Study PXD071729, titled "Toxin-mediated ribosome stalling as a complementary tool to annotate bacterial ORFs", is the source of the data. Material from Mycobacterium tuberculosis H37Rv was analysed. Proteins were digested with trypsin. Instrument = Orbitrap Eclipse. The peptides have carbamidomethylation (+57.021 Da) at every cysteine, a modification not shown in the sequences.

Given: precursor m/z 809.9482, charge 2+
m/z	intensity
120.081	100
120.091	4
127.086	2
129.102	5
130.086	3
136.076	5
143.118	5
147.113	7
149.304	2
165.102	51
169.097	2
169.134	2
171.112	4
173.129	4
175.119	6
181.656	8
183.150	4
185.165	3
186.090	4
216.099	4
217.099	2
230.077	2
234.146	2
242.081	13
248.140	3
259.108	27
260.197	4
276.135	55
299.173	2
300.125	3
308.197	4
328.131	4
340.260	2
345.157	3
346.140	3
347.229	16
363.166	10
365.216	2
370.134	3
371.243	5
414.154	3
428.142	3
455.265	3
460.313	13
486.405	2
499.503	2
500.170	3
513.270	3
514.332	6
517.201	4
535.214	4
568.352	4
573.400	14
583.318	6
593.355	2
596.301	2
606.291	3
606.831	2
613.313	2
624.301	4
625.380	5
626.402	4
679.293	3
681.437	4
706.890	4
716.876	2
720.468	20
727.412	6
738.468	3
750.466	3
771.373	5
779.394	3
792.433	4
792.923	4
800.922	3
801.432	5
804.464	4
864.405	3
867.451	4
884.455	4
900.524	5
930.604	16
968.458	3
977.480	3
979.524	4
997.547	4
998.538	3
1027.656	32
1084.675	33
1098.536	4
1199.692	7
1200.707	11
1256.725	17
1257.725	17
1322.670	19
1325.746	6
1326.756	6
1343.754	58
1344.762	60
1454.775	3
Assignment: FQSGDGPPIFLLSLK [99%]
Molecular formula: C77H119N17O21
Theoretical neutral mass: 1617.8766 Da
Organism: Mycobacterium tuberculosis
Residues the ladder does not order: F1-Q2, G4-D5, P8-I9
Ions assigned:
immonium F: 120.081
y1-H2O: 129.102
y1-NH3: 130.086
y1: 147.113
QS internal: 216.099
GDG internal: 230.077
a2: 248.140
b2-NH3: 259.108
y2: 260.197
b2: 276.135
PPI internal: 308.197
b3-H2O: 345.157
b3-NH3: 346.140
y3: 347.229
b3: 363.166
GPPI internal: 365.216
PPIF internal: 455.265
y4: 460.313
y9²⁺: 514.332
b5-H2O: 517.201
b5: 535.214
PPIFL internal: 568.352
y5: 573.400
PPIFLL internal: 681.437
y6: 720.468
y14-H2O²⁺: 727.412
p-NH3²⁺: 801.432
y8: 930.604
y9: 1027.656
y10: 1084.675
y12: 1256.725
y12 M+1: 1257.725
y13-H2O: 1325.746
y13-H2O M+1: 1326.756
y13: 1343.754
y13 M+1: 1344.762
b14-H2O: 1454.775